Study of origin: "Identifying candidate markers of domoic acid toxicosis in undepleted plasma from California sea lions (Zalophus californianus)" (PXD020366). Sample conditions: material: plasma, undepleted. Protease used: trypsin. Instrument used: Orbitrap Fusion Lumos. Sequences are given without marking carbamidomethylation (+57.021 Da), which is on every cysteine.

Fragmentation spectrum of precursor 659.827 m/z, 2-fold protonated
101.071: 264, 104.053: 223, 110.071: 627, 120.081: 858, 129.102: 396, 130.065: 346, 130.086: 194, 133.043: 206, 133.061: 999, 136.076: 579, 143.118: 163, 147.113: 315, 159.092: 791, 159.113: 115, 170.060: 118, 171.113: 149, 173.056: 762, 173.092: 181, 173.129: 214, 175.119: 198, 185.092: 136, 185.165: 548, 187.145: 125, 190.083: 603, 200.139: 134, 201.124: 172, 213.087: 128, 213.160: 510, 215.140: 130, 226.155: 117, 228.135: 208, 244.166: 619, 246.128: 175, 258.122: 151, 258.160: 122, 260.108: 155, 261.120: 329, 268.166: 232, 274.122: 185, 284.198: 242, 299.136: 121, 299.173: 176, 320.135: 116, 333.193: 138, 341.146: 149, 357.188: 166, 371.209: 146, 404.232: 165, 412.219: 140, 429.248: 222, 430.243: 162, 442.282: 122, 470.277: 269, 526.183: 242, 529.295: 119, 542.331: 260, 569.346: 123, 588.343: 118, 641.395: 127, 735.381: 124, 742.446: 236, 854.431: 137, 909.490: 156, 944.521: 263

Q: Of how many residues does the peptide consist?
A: It contains 12 residues.

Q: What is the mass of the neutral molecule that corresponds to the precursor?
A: Evaluating 2 × (m/z − 1.00728) gives 1317.639 Da.

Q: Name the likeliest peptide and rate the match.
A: VLAWVQETMAGN
Certainty: firm, 99%
Lower-ranked matches: none in contention

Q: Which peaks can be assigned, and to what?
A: 133.06 [y1] | 159.09 [Imm-W] | 173.06 [y2-NH3] | 190.08 [y2] | 185.17 [a2] | 213.16 [b2] | 261.12 [y3] | 470.28 [b4] | 101.07 [Imm-Q] | 284.20 [b3] | 104.05 [Imm-M] | 909.49 [b8-H2O] | 260.11 [internal-MAG] | 371.21 [internal-LAW] | 569.35 [b5] | 442.28 [a4]

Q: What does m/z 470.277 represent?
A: For m/z 470.277, the assignment is b4: the first 4 residues (VLAW), charge 1+.

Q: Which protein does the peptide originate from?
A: Haptoglobin (LOC113935937, A0A6J2EZV6), residues 383 to 394.

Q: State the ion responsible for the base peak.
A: m/z 133.061 is labelled y1, which refers to the last residue (N), charge 1+.

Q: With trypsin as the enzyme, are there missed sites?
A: Zero missed sites.